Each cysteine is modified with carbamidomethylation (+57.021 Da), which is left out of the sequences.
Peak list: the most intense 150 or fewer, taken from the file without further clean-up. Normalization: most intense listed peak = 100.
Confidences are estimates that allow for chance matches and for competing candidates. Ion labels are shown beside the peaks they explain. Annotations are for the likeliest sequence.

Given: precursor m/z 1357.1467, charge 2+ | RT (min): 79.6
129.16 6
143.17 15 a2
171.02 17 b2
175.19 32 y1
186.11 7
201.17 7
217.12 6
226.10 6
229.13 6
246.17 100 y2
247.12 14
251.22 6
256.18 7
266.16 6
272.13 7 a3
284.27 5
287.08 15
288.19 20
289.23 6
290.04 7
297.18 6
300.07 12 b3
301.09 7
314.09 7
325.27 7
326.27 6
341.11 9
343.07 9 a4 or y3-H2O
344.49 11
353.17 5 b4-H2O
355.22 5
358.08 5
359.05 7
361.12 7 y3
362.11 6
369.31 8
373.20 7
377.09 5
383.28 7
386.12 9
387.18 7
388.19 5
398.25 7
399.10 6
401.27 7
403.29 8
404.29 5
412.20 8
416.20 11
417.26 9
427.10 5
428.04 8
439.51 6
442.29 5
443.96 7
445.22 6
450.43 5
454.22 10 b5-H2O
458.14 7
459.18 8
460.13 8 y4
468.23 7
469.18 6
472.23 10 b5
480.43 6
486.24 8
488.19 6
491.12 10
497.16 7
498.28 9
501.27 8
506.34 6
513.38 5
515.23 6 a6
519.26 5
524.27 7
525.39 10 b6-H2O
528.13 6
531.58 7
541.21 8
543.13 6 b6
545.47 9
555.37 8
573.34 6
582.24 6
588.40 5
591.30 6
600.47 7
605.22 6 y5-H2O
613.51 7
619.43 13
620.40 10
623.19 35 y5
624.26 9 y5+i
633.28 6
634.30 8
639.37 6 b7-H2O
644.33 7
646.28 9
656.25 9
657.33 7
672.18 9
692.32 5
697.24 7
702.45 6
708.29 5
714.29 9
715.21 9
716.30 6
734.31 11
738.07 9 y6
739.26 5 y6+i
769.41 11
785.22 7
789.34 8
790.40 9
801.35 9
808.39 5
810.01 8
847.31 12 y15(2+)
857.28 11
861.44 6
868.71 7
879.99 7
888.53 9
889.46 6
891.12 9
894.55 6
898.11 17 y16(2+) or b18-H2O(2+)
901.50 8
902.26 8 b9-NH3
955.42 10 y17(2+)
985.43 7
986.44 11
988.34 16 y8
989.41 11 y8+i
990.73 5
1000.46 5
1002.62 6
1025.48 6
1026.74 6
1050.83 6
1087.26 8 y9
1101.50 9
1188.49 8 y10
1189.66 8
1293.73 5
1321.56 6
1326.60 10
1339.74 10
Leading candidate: GIEATANFDTGPLTHTVSYDYVDAR
Reliability: high, 98%
Mods: none | Chemical formula: C119H177N31O42 | Cleavages seen: 15 of 24 | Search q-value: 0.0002 | Precursor neutral mass: 2712.279 Da

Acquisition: The sample originates from Salmonella phage SPN3US. Sample conditions: material: cells; medium: M9CA medium with glucose. Protease for the digest: trypsin. Instrument used: Orbitrap Fusion Lumos. Fragment tolerance: 0.5 m/z.